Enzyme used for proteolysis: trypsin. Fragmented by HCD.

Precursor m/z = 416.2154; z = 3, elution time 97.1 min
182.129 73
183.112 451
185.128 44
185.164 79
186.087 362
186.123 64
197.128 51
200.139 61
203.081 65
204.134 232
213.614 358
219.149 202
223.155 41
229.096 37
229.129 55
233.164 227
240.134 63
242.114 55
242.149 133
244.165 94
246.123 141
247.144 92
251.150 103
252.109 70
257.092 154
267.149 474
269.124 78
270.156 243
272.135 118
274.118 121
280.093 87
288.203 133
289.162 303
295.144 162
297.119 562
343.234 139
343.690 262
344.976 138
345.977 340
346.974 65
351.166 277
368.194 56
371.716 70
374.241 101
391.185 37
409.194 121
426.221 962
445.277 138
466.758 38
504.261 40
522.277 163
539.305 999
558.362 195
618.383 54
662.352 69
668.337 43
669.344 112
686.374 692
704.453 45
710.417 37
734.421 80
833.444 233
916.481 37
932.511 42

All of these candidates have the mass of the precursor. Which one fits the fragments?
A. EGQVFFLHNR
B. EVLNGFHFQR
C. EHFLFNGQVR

The peptide is EGQVFFLHNR (A).

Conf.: 0.99
Matched peaks:
| m/z | ion |
|---|---|
| 539.305 | y4 |
| 426.221 | y3 |
| 686.374 | y5 |
| 297.119 | b3-H2O |
| 267.149 | int(FF-CO) |
| 186.087 | int(GQ) |
| 213.614 | y3(2+) |
| 289.162 | y2 |
| 343.690 | y5(2+) |
| 270.156 | y4(2+) |
| 833.444 | y6 |
| 219.149 | int(VF-CO) |
| 522.277 | y4-NH3 |
| 295.144 | int(FF) |
| 409.194 | y3-NH3 |
| 272.135 | y2-NH3 |
| 669.344 | y5-NH3 |
| 251.150 | int(LH) |
| 247.144 | int(VF) |
| 252.109 | int(HN) |
| 932.511 | y7 |
| 223.155 | int(LH-CO) |
| 466.758 | y7(2+) |